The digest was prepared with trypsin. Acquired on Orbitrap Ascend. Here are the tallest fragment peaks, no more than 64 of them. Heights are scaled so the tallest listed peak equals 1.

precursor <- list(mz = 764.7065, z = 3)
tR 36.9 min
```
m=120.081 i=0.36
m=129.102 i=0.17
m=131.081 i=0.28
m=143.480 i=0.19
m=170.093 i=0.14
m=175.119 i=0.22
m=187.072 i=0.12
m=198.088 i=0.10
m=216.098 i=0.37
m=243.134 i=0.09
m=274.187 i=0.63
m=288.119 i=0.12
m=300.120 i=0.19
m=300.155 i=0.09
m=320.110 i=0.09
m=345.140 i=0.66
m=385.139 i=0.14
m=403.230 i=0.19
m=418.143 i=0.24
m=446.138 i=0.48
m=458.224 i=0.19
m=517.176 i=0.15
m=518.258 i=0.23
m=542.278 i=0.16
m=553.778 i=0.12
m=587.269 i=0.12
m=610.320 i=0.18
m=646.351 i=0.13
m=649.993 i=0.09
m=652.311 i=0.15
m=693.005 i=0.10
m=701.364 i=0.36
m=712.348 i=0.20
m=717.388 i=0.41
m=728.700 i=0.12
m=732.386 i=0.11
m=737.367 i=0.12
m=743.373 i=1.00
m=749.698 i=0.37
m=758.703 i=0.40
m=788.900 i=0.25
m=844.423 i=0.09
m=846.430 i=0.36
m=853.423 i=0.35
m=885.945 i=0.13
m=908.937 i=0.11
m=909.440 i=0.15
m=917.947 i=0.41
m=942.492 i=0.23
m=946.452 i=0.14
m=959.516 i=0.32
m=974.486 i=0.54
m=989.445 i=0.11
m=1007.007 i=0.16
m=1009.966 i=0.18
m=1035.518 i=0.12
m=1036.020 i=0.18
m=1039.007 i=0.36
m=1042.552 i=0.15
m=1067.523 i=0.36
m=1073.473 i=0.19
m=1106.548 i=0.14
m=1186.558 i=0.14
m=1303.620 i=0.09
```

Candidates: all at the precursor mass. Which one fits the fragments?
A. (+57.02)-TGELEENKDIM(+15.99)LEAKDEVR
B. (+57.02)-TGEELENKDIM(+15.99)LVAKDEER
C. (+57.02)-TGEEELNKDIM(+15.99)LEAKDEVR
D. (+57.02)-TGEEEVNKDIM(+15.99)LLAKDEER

Final answer: A, (+57.02)-TGELEENKDIM(+15.99)LEAKDEVR. The b and y ions that match come to 24 for A, 16 for B, 20 for C and 6 for D.

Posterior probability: 0.85
Fragment assignments: 131.08 -> a1 | 175.12 -> y1 | 187.07 -> internal-GE | 198.09 -> b2-18 | 216.10 -> b2 | 243.13 -> internal-EL | 274.19 -> y2 | 300.16 -> internal-GEL | 345.14 -> b3 | 403.23 -> y3 | 458.22 -> b4 | 518.26 -> y4 | 553.78 -> y9^2 | 587.27 -> b5 | 610.32 -> y10^2 | 646.35 -> y5 | 649.99 -> y16^3 | 693.01 -> y17^3 | 717.39 -> y6 | 743.37 -> p-64^3 | 758.70 -> p-18^3 | 788.90 -> y13^2 | 844.42 -> y14-18^2 | 846.43 -> y7 | 853.42 -> y14^2 | 885.95 -> y15-64^2 | 908.94 -> y15-18^2 | 909.44 -> y15-17^2 | 917.95 -> y15^2 | 942.49 -> y8-17 | 959.52 -> y8 | 974.49 -> y16^2 | 1007.01 -> y17-64^2 | 1009.97 -> b17^2 | 1035.52 -> y18-64^2 | 1036.02 -> y18-64^2 isotope | 1039.01 -> y17^2 | 1042.55 -> y9-64 | 1067.52 -> y18^2 | 1073.47 -> b9 | 1106.55 -> y9 | 1186.56 -> b10